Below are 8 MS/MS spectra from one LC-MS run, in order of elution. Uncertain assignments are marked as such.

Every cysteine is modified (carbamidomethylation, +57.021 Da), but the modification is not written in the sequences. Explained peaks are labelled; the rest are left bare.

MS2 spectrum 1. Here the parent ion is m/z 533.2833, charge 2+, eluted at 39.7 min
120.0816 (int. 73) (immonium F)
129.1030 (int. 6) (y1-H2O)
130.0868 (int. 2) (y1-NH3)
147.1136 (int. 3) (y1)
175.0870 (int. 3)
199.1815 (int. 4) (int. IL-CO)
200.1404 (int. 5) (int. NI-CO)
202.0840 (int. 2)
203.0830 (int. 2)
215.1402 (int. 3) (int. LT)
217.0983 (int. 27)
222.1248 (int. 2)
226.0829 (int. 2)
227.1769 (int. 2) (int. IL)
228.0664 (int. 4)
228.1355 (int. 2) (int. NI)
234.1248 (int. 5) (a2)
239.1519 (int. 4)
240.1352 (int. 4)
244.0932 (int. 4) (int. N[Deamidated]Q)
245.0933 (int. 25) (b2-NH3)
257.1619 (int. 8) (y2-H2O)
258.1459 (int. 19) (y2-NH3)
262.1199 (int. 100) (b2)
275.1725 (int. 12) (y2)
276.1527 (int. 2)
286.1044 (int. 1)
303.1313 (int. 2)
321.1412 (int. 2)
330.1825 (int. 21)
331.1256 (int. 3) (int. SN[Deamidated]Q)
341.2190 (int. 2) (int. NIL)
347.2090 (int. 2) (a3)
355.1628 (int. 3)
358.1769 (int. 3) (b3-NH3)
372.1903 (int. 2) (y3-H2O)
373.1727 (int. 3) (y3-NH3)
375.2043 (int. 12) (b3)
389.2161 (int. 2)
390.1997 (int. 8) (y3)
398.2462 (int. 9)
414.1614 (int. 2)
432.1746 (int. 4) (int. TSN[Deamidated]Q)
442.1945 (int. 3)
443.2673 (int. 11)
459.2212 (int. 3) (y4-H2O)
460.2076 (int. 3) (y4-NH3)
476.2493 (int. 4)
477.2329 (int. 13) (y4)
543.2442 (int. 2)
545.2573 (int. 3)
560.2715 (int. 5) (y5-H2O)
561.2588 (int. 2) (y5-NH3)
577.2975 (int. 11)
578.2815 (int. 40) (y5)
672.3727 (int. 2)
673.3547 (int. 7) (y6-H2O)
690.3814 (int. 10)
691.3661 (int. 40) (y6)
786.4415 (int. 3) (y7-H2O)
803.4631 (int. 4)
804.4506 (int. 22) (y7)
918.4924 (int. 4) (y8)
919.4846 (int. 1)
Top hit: FNILTSN[Deamidated]QK [0.98]
Modified residues: deamidation on N7
Matched intensity: 76%
Bond coverage: 8 of 8
Observed mass: 1064.552 Da

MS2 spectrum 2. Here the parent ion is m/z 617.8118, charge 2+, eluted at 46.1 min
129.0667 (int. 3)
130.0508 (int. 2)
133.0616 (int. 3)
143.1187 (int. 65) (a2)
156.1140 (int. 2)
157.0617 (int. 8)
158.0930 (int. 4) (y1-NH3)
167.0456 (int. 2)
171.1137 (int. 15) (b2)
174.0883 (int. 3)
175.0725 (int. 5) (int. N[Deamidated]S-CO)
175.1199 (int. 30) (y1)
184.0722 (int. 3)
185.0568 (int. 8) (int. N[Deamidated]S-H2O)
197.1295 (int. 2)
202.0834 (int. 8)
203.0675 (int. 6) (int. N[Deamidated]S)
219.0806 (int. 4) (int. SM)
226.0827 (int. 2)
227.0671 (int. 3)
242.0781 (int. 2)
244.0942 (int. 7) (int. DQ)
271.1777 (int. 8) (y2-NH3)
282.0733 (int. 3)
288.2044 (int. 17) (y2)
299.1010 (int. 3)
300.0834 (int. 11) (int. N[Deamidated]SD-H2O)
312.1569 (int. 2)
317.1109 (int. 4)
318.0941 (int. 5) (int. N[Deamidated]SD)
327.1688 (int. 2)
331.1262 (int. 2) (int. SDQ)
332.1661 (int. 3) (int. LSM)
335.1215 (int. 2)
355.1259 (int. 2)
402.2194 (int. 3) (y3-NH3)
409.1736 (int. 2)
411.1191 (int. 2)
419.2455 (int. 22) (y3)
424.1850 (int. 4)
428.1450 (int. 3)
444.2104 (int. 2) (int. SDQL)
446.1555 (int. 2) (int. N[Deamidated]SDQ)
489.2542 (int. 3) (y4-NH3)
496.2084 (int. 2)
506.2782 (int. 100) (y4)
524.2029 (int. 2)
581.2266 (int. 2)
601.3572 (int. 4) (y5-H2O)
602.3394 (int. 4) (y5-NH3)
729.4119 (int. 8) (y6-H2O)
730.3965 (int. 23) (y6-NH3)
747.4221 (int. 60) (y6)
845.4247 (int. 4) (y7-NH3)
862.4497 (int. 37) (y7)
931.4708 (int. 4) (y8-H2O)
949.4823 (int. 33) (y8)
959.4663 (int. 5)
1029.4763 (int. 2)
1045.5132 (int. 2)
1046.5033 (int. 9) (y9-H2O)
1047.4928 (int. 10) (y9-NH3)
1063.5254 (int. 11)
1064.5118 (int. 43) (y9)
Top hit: GLN[Deamidated]SDQLSMLR [0.99]
Modified residues: deamidation on N3
Matched intensity: 85%
Bond coverage: 8 of 10
Observed mass: 1233.609 Da

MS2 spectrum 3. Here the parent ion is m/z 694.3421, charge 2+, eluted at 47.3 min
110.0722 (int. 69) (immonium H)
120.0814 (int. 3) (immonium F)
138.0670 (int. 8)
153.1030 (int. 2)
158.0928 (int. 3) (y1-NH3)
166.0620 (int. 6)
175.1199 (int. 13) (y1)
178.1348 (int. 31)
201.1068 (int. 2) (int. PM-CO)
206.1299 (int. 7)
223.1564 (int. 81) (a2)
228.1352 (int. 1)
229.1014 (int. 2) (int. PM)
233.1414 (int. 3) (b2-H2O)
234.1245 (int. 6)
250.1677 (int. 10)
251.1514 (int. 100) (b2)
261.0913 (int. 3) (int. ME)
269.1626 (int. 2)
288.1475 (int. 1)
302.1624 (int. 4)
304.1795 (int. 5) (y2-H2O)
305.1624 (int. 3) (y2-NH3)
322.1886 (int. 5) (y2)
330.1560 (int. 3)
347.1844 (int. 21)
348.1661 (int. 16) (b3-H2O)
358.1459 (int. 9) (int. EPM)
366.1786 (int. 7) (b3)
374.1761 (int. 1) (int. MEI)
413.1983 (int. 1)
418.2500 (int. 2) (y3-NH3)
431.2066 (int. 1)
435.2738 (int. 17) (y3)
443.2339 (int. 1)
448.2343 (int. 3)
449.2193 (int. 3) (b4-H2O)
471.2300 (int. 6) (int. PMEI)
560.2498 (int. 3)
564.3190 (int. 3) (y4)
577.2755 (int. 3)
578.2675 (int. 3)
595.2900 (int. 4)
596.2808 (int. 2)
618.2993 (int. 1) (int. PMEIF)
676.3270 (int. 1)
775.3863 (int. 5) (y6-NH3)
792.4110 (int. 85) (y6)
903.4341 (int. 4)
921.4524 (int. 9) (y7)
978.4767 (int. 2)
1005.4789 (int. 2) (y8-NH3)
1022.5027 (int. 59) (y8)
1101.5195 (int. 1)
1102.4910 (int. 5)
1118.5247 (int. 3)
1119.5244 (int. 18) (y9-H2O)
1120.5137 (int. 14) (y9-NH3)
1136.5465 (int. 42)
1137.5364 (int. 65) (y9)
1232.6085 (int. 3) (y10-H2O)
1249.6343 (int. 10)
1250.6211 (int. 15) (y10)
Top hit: HLN[Deamidated]TEPMEIFR [0.55]; alternatively HLNTEPMEIFR via the M+1 peak [0.45]
The 1 Da shift has two readings: isotope or deamidation.
Observed mass: 1386.670 Da

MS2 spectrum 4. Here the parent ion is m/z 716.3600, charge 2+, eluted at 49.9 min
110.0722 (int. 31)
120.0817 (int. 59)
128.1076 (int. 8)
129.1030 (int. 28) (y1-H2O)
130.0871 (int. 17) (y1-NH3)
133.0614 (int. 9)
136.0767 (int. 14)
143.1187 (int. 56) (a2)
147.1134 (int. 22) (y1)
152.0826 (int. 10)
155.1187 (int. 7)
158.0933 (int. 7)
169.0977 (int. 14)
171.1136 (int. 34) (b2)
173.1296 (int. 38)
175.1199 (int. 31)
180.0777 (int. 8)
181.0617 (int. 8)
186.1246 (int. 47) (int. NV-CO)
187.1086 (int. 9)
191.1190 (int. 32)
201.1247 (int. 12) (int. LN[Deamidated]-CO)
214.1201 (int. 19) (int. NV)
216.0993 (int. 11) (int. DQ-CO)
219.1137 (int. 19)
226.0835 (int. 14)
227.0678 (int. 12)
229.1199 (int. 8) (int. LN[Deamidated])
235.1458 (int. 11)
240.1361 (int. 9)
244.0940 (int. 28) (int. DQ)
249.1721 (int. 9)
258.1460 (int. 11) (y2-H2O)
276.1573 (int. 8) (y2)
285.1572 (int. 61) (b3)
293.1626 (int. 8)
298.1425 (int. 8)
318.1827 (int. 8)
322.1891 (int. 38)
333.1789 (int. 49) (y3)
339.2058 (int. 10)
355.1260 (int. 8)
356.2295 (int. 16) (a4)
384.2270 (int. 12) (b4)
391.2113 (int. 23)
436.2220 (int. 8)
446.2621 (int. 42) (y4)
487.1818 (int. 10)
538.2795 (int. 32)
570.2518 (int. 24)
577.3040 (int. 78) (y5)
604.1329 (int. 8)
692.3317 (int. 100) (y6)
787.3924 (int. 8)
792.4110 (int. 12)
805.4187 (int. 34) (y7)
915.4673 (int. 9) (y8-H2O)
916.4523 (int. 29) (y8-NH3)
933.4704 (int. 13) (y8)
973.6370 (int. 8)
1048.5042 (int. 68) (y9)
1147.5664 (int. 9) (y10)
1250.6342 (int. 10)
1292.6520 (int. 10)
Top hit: GLNVDQLN[Deamidated]MLGEK [0.90]
Modified residues: deamidation on N8
Matched intensity: 58%
Bond coverage: 11 of 12
Observed mass: 1430.705 Da

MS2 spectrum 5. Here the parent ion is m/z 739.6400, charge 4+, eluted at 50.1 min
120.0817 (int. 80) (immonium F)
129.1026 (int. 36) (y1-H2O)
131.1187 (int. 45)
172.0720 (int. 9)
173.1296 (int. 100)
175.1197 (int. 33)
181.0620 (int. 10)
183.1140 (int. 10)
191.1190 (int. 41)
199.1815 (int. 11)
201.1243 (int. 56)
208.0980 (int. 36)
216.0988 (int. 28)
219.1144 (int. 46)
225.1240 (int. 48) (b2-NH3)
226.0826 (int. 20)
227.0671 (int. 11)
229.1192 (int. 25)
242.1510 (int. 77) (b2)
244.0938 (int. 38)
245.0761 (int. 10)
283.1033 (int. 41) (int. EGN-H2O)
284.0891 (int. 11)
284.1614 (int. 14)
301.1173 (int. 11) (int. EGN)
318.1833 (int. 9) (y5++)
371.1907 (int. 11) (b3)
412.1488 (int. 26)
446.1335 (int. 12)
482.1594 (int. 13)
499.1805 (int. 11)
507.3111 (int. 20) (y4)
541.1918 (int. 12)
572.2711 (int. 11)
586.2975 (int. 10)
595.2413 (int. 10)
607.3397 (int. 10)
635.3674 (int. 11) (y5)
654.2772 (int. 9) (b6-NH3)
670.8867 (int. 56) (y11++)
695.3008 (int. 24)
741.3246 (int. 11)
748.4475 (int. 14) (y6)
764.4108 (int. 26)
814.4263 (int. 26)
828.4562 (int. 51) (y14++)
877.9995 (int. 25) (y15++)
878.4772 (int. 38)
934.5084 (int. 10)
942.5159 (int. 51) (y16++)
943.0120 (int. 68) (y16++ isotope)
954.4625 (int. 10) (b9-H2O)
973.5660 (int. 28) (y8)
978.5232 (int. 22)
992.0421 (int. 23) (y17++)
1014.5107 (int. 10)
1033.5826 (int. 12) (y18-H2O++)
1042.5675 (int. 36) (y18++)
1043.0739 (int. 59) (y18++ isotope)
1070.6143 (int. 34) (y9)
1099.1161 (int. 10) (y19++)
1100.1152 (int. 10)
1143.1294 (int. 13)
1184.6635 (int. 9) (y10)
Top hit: LQEGNESLTVEVSIDRNPPQLQGFRK via the M+1 peak [0.65]; alternatively LQEGN[Deamidated]ESLTVEVSIDRNPPQLQGFRK [0.25]
The 1 Da shift has two readings: isotope or deamidation.
Observed mass: 2954.531 Da (M+1 peak)

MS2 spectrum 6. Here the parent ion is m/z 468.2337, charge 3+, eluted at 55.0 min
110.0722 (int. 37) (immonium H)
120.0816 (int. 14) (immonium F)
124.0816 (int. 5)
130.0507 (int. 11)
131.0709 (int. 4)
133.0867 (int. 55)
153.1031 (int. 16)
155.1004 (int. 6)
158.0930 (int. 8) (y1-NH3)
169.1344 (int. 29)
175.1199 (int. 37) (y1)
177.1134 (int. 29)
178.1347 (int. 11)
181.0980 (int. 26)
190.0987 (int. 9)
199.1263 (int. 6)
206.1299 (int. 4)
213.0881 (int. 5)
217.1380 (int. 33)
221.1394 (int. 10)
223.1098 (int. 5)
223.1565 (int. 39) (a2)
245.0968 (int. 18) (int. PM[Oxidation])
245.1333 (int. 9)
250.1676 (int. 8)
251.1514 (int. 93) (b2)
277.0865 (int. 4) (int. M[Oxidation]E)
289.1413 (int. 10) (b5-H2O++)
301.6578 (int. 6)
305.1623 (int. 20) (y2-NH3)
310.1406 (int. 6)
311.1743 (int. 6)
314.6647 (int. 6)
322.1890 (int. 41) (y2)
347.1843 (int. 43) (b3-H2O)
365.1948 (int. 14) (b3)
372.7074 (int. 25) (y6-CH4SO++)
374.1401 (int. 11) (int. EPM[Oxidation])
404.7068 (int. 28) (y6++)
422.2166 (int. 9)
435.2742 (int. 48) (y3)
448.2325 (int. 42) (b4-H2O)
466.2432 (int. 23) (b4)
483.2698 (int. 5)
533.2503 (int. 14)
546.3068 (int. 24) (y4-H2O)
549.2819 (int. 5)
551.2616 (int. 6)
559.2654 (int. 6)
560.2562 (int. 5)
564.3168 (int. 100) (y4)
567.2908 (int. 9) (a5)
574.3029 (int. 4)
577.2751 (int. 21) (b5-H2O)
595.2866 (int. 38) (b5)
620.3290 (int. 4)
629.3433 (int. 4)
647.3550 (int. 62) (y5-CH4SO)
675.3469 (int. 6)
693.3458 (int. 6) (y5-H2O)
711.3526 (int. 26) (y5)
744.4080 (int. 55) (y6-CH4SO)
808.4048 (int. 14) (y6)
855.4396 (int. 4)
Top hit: HLNTEPM[Oxidation]EIFR [0.99]
Modified residues: oxidation on M7
Matched intensity: 71%
Bond coverage: 9 of 10
Observed mass: 1401.679 Da

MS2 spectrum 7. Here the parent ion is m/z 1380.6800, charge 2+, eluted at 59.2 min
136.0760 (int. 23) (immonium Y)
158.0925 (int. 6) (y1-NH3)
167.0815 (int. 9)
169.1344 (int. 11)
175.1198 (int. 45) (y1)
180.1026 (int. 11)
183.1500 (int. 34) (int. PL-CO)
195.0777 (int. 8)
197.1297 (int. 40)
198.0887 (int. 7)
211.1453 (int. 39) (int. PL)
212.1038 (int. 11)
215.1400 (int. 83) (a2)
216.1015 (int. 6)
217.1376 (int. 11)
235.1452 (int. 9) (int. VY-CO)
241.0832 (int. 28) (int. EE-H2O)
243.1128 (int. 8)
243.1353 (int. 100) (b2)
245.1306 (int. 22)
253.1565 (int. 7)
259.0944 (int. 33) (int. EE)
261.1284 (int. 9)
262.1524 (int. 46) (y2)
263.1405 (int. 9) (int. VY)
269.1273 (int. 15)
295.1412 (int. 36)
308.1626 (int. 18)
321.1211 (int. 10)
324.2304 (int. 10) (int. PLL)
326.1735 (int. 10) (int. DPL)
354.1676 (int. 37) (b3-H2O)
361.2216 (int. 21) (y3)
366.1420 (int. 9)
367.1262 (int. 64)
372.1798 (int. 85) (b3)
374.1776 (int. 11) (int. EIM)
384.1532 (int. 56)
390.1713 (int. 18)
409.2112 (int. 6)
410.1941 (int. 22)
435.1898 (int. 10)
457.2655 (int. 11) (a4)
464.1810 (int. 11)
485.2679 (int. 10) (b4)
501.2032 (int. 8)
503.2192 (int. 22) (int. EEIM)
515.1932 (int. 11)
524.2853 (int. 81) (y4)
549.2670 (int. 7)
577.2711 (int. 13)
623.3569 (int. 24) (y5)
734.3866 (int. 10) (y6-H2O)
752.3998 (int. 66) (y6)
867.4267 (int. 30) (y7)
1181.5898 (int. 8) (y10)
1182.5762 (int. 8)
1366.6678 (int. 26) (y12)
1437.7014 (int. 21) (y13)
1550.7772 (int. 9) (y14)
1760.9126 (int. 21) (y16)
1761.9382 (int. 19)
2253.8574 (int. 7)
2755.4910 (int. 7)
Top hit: IEEIMPN[Deamidated]GDPLLAGQNTVDEVYVSR [0.98]
Modified residues: deamidation on N7
Matched intensity: 65%
Bond coverage: 15 of 24
Observed mass: 2759.345 Da

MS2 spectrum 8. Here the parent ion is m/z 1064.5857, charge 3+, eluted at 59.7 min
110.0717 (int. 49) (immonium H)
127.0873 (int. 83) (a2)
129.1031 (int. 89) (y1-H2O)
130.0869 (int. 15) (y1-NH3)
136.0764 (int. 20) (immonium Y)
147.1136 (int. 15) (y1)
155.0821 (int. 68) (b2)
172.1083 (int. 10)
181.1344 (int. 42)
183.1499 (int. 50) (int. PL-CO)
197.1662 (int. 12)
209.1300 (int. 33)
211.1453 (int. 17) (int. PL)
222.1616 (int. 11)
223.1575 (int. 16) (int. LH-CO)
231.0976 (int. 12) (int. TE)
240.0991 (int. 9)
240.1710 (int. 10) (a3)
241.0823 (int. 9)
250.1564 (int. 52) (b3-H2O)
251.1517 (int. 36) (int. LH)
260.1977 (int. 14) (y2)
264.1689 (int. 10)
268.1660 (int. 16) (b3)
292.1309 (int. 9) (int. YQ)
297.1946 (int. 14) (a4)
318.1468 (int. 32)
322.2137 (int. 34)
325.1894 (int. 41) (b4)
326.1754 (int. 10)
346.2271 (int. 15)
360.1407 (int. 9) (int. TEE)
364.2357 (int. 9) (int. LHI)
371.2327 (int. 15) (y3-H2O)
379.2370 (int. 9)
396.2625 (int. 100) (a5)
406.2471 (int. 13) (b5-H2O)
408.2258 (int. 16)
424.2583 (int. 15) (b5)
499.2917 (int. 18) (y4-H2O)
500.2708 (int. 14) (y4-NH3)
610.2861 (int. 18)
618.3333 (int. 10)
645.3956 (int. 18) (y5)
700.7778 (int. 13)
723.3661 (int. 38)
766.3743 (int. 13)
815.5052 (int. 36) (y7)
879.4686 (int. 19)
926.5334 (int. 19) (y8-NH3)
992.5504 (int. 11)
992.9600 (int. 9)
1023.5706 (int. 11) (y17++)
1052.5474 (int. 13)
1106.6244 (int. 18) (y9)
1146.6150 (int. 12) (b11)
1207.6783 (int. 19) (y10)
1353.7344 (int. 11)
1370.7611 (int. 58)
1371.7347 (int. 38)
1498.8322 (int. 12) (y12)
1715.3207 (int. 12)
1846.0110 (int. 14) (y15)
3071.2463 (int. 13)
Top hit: GPLGVTEELHIISFTVKYTYQGLKQELK [0.90]
Modified residues: none
Matched intensity: 65%
Bond coverage: 13 of 27
Observed mass: 3190.735 Da

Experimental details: Biological source: Homo sapiens. The sample was digested using trypsin. Tandem mass spectra were obtained by HCD.